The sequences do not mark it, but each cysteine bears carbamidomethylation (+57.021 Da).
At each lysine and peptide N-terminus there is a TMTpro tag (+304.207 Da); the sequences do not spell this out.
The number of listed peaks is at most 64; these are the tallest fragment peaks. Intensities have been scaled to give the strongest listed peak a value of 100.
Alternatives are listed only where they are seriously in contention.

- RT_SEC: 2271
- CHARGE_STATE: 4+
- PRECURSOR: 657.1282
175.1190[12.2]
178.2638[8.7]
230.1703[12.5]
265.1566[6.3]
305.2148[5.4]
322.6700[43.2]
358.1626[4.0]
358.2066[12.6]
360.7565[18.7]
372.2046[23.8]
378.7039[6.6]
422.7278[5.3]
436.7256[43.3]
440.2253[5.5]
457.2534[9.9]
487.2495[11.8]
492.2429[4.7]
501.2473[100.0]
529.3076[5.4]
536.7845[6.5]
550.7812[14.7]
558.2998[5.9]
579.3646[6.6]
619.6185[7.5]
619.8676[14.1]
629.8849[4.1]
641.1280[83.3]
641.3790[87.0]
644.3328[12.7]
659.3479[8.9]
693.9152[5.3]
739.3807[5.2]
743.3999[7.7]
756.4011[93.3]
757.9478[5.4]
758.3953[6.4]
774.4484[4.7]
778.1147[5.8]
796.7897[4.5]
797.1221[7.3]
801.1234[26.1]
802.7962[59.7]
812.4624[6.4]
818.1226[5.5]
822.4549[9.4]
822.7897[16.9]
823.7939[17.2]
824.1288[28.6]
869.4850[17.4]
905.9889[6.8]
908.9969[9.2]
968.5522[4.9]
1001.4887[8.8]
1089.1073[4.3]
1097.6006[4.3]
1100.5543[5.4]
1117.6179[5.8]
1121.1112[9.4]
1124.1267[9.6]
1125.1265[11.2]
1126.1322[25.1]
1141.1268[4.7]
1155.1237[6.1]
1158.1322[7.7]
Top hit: GKLSYTQQM(+15.99)EDLKR, good, 90%
Modifications: oxidation on M9
Chemical formula: C96[13C]21H196N24[15N]6O34S
Calculated mass: 2624.4778 Da
Mass error: +2.3 ppm
Intensity explained: 24%
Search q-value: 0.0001
Measured neutral mass: 2624.484 Da
Marked peaks: {"precursor-CH4SO++++ M+1": 641.3790, "precursor-CH4SO++++": 641.1280, "y3++": 360.7565, "y1": 175.1190, "y13-NH3++": 1124.1267, "b9-H2O++": 822.4549, "b5++": 579.3646, "b8++": 757.9478, "tag ion": 305.2148, "b7++": 693.9152, "b6++": 629.8849}
Likely interfering peptide: SHDVEEVLPTTPANR (3+, m/z 657.02): y4 457.2534, b2 529.3076, y5 558.2998, b3 644.3328, y6 659.3479, b4 743.3999, y7 756.4011, y8 869.4850, y9 968.5522, b6 1001.4887, y10 1097.6006, b7 1100.5543

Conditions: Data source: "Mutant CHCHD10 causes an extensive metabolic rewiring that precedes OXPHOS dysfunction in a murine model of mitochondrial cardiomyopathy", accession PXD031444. The sample is from Mus musculus. Conditions of this sample: material: heart. Enzymatic digestion was performed using trypsin. MS/MS on Orbitrap Fusion Lumos, fragmentation by HCD.